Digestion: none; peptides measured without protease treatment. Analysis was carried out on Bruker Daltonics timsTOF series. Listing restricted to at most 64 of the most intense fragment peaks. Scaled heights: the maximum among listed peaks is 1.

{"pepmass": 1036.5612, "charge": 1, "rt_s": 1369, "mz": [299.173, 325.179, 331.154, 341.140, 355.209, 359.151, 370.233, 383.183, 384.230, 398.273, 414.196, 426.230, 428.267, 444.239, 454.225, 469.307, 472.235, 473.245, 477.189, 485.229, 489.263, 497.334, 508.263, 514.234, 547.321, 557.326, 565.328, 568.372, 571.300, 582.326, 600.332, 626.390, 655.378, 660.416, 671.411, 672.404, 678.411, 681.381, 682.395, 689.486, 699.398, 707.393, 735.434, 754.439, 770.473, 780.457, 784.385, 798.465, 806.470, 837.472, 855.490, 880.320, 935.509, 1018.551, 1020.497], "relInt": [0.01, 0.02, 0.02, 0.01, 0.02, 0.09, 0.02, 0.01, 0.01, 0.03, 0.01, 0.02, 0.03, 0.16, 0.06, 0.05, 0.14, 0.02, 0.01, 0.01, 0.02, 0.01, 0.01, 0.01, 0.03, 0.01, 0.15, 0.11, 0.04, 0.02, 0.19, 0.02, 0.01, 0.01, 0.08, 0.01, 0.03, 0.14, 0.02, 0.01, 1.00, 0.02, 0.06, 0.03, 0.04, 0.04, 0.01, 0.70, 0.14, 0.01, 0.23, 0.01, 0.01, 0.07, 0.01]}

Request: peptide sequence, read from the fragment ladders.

Precursor neutral mass is 1035.554 Da (m/z 1036.5612, charge state 1+).

Take water plus a proton (19.018) as the start and read the y series from the C-terminus:
y 565.328: +546.310 = residues left unassigned
y 678.411: +113.083 = L/I
y 735.434: +57.023 = G
y 806.470: +71.036 = A
y 935.509: +129.039 = E
From the last y ion to the whole peptide (MH+): 101.05 = T

Reading the b ions from the N-terminus, with a proton (1.007) as the start:
b 359.151: +358.144 = residues left unassigned
b 472.235: +113.084 = L/I
b 600.332: +128.097 = K
b 699.398: +99.066 = V
b 798.465: +99.067 = V
b 855.490: +57.025 = G
Between the last b ion and the whole peptide (MH+ - H2O): 163.06 = Y

This spectrum was matched to TEAGLKVVGY, which has a computed mass of 1035.560 Da. The mass differences alone cannot distinguish L from I.

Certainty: almost certain
Peak identities: y5 at 565.328 | y6 at 678.411 | y7 at 735.434 | y8 at 806.470 | y9 at 935.509 | b4 at 359.151 | b5 at 472.235 | b6 at 600.332 | b7 at 699.398 | b8 at 798.465 | b9 at 855.490 | b5-18 at 454.225 | b6-18 at 582.326 | b7-18 at 681.381 | b8-18 at 780.457 | b9-18 at 837.472 | a4 at 331.154 | a5 at 444.239 | a7 at 671.411 | a8 at 770.473 | p-18 at 1018.551 | int(GLKV) at 398.273 | b5 13C at 473.245 | a7 13C at 672.404 | b7-18 13C at 682.395